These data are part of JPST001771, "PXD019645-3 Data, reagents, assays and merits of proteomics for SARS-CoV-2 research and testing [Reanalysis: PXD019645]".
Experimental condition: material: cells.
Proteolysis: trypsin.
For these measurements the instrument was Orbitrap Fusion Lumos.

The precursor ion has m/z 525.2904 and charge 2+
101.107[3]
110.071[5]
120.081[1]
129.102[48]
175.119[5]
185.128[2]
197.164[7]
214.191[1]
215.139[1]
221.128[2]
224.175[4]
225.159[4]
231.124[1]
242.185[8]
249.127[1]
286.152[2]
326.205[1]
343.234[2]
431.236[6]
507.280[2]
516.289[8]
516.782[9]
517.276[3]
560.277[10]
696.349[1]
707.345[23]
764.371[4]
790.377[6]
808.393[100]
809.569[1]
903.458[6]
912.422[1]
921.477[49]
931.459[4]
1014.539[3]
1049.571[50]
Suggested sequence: KLTFEQQR
Certainty: 99%
Mods: none; Monoisotopic mass: 1048.5665 Da; Precursor error: -0.3 ppm; Stretches of unproven order: none
Annotated peaks: a(1) (101.107) | F immonium (120.081) | y(1) (175.119) | a(2) (214.191) | int. LT (215.139) | b(2)-H2O (224.175) | b(2)-NH3 (225.159) | b(2) (242.185) | y(2)-NH3 (286.152) | b(3)-NH3 (326.205) | b(3) (343.234) | y(3) (431.236) | precursor-H2O^2 (516.289) | y(4) (560.277) | y(5) (707.345) | y(6)-H2O (790.377) | y(6) (808.393) | y(7)-H2O (903.458) | y(7) (921.477) | precursor (1049.571)